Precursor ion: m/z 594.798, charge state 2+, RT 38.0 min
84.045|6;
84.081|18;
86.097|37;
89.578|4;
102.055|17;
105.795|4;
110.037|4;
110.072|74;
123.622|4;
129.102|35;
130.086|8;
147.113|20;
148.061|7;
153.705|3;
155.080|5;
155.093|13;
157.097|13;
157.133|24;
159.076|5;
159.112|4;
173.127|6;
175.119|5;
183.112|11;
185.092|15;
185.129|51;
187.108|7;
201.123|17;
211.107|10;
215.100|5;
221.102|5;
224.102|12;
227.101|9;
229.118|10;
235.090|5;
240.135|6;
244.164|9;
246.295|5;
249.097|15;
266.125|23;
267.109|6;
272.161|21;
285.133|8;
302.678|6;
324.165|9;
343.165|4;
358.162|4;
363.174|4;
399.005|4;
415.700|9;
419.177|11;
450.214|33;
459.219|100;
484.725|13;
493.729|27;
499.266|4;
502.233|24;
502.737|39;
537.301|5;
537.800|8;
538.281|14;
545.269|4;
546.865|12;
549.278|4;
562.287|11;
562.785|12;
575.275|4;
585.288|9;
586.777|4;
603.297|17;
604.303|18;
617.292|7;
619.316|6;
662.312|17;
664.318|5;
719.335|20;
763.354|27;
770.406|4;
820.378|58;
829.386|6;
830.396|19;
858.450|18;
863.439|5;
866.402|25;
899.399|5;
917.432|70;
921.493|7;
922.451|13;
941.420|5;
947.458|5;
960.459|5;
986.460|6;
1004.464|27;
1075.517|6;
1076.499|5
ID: LASPGTSRPSSE (confidence 0.99)
Elemental formula: C48H81N15O20
Calculated monoisotopic mass: 1187.5782 Da
Source protein: Thioredoxin reductase 3 (Txnrd3, Q99MD6)
Residues: 48-59
Organism: Mus musculus
Neutral mass: 1187.581 Da
Order not fixed by the main ion series: L1-A2, P9-S10
Explained peaks: 459.219 (y9^2+), 917.432 (y9), 820.378 (y8), 185.129 (b2), 502.737 (y10^2+), 86.097 (immonium L/I), 450.214 (y9-18^2+), 1004.464 (y10), 493.729 (y10-18^2+), 763.354 (y7), 157.133 (a2), 272.161 (b3), 102.055 (immonium E), 662.312 (y6), 185.092 (int. SP), 157.097 (int. SP-28), 419.177 (y4), 244.164 (a3), 148.061 (y1), 84.045 (immonium E-18), 986.460 (y10-18), 155.080 (int. PG), 159.076 (int. AS), 235.090 (y2), 499.266 (int. PGTSR), 770.406 (b8), 575.275 (y5), 343.165 (int. SPGT)

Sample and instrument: The sample under study is from Mus musculus. Recorded for this sample: material: testis; treatment: immunoprecipitation with anti-SPPL2c beads; extract: 0.5% DDM lysate, on-bead tryptic digest. Proteins were proteolysed with trypsin. The experiment used Q Exactive HF as its mass spectrometer.